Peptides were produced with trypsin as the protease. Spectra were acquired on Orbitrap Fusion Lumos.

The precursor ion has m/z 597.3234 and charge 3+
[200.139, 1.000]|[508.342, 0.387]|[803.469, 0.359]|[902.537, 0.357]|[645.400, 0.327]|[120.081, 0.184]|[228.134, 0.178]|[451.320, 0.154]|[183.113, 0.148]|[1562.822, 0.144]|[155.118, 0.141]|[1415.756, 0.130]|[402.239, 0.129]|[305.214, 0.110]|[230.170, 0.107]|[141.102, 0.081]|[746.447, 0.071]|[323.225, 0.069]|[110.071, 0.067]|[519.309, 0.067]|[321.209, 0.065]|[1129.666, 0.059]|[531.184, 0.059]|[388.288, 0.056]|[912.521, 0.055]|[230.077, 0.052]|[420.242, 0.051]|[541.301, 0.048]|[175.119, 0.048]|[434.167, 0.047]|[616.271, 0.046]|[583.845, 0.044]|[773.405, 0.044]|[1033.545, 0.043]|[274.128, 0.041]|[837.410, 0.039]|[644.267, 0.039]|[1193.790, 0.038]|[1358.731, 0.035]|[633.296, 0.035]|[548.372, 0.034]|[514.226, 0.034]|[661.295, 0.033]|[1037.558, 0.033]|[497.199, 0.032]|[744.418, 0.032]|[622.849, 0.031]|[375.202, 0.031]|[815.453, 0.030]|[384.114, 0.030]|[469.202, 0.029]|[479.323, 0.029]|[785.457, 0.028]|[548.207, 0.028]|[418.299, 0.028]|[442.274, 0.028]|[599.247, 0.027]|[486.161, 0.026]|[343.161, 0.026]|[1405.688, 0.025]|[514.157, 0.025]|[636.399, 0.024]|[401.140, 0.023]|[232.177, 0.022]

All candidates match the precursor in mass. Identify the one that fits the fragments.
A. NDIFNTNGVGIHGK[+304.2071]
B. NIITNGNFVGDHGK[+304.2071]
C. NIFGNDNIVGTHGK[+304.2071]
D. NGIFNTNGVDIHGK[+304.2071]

The answer is C. The matched b and y ions number 5 for A, 6 for B, 15 for C and 5 for D.

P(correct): 99%
Peak labels: imm H 110.071; imm F 120.081; a2 200.139; b2 228.134; internal ND 230.077; cleaved tag 305.214; internal DNI 343.161; b3 375.202; internal GNDN 401.140; y5^2 402.239; internal FGND 434.167; y1 451.320; y2 508.342; y9^2 622.849; b12-17^2 633.296; b6-17 644.267; y3 645.400; b6 661.295; y4 746.447; y12-17^2 773.405; y5-18 785.457; y5 803.469; y6 902.537; y8 1129.666; y10 1358.731; y11 1415.756; y12 1562.822